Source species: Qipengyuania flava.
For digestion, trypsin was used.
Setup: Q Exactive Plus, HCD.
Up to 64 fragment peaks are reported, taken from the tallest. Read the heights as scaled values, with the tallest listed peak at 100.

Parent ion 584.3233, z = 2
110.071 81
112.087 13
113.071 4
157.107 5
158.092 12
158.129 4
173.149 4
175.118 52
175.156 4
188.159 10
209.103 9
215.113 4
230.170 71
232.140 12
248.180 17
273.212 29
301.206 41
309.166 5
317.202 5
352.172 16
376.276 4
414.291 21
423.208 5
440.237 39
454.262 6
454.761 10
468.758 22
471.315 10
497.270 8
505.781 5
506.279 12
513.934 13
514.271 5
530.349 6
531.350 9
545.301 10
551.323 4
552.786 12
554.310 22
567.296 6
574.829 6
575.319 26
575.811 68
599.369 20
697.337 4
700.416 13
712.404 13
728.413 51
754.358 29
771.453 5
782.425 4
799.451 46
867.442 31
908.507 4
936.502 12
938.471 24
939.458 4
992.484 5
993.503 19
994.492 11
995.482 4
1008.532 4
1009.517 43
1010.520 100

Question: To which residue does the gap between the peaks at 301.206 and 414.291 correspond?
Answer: They sit 113.085 apart, and that matches leucine or isoleucine (L/I) (residue mass 113.084).

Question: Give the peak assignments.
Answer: 175.118 = y1 +R; 232.140 = y2 +G; 440.237 = y4 +AH; 697.337 = y6 +QE; 754.358 = y7 +G; 867.442 = y8 +L; 301.206 = b1 +[TMT6plex]-A; 414.291 = b2 +L; 471.315 = b3 +G; 599.369 = b4 +Q; 728.413 = b5 +E; 799.451 = b6 +A; 936.502 = b7 +H; 468.758 = b7++; 497.270 = b8++ +G; 157.107 = y1-H2O; 158.092 = y1-NH3; 215.113 = y2-NH3; 352.172 = y3-NH3; 423.208 = y4-NH3; 782.425 = b6-NH3; 273.212 = a1; 700.416 = a5; 771.453 = a6; 575.319 = p-H2O++; 575.811 = p-NH3++; 209.103 = int. AH; 110.071 = Imm-H; 112.087 = Imm-R-NH3; 230.170 = whole tag

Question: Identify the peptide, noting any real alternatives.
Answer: {"[TMT6plex]-ALGQEAHGR": "99%"}

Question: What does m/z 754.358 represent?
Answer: What appears at m/z 754.358 is y7, namely the last 7 residues (GQEAHGR), charge 1+.

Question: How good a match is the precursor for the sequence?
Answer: Against the calculated m/z of 584.3252, the error is -3.3 ppm.

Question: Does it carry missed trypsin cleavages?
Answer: No site was missed.

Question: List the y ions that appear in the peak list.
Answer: y1, y2, y4, y6, y7 and y8.